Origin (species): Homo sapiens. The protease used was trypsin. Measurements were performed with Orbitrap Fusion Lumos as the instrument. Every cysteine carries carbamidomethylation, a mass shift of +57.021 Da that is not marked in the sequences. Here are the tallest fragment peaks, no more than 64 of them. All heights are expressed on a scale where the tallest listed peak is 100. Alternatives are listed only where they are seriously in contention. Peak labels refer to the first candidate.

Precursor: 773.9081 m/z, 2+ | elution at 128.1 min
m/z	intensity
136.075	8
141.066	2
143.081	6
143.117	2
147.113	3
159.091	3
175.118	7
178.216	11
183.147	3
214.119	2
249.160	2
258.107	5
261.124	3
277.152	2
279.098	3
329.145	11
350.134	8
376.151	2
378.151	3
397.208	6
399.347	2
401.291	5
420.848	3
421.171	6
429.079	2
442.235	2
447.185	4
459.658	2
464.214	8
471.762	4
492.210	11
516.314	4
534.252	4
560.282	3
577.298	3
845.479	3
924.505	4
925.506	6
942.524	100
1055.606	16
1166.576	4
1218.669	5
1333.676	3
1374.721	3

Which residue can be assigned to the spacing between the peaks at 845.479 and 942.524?
Observed difference: 97.045. Matching residue: proline (P). Residue mass: 97.053.

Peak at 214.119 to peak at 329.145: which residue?
Measured gap 115.026 versus residue mass 115.027: a match to aspartate (D).

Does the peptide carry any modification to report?
No, none.

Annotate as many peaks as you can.
175.12 y1+
401.29 y3+
516.31 y4+
845.48 y7+
942.52 y8+
471.76 y8++
1055.61 y9+
1218.67 y10+
143.08 b2+
214.12 b3+
329.15 b4+
492.21 b5+
924.51 y8-H2O+
925.51 y8-NH3+
464.21 a5+
249.16 int. YI-CO
258.11 int. AAD
277.15 int. YI
279.10 int. DY
350.13 int. ADY
421.17 int. AADY
136.08 immonium Y

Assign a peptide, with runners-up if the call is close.
AAADYIPTVEDILR [0.99]

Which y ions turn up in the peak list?
y1, y3, y4, y7, y8, y9 and y10.

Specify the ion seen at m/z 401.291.
m/z 401.291, ion y3+, the last 3 residues (ILR), charge 1+.

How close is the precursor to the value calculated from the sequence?
Error -1.4 ppm vs. calculated m/z 773.9092.

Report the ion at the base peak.
The signal at m/z 942.524 is annotated y8+: the last 8 residues (PTVEDILR), charge 1+.